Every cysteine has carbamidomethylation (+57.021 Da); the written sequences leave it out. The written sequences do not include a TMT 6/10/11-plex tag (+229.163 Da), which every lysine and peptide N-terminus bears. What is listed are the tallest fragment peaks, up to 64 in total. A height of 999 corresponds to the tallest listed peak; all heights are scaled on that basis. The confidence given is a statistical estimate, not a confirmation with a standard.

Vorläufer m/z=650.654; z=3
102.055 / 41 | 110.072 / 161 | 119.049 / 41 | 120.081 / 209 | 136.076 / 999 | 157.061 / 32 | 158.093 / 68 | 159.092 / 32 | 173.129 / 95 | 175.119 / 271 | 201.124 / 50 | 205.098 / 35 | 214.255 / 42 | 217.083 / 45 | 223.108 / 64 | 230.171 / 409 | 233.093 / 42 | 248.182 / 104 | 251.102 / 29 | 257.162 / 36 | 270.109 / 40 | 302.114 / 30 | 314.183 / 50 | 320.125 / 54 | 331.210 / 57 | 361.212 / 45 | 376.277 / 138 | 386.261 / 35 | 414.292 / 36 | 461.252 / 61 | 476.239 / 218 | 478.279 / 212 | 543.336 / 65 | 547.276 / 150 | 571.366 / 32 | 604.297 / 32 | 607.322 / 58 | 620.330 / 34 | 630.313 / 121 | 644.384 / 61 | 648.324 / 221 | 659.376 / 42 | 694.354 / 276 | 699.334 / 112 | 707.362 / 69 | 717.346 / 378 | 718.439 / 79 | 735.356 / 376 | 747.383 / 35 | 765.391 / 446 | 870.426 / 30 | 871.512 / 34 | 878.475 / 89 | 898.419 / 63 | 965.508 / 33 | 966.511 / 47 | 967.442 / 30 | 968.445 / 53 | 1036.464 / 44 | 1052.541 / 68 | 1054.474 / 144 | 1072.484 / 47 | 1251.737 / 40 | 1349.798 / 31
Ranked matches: {"MDATSYSSIASEFGVR": "99%"}
Modified residues: only the fixed ones
Calculated monoisotopic mass: 1948.9403 Da
Bond coverage: 14 of 15
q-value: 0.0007
Residues whose order the peaks leave open: G14-V15
Assignments: 102.055 -> Imm-E; 120.081 -> Imm-F; 136.076 -> Imm-Y; 158.093 -> y1-NH3; 173.129 -> internal SI-CO; 175.119 -> y1; 201.124 -> internal SI; 205.098 -> internal FG; 217.083 -> internal SE; 223.108 -> internal SY-CO; 230.171 -> cleaved tag; 233.093 -> internal SY-H2O; 251.102 -> internal SY; 257.162 -> y2-NH3; 314.183 -> y3-NH3; 331.210 -> y3; 361.212 -> b1; 461.252 -> y4-NH3; 476.239 -> b2; 478.279 -> y4; 547.276 -> b3; 607.322 -> y5; 620.330 -> a4; 630.313 -> b4-H2O; 648.324 -> b4; 694.354 -> y6; 707.362 -> a5; 717.346 -> b5-H2O; 735.356 -> b5; 747.383 -> y7-H2O; 765.391 -> y7; 870.426 -> a6; 878.475 -> y8; 898.419 -> b6; 965.508 -> y9; 967.442 -> b7-H2O; 1052.541 -> y10; 1054.474 -> b8-H2O; 1072.484 -> b8

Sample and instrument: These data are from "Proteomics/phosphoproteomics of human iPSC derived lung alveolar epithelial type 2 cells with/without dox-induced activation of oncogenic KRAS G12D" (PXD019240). Sampled organism(s): Homo sapiens. Sample details: strain: iPSC line with NKX2-1 GFP and SFTPC tdTomato reporters; material: iPSC-derived alveolar epithelial type 2 cells; genotype: doxycycline-inducible KRAS G12D in AAVS1; extract: whole proteome; tmt mix: doxycycline vs vehicle. The enzyme used for digestion was trypsin. MS/MS acquired on Q Exactive HF-X. Fragment peaks have been charge-reduced to 1+ wherever their charge could be determined.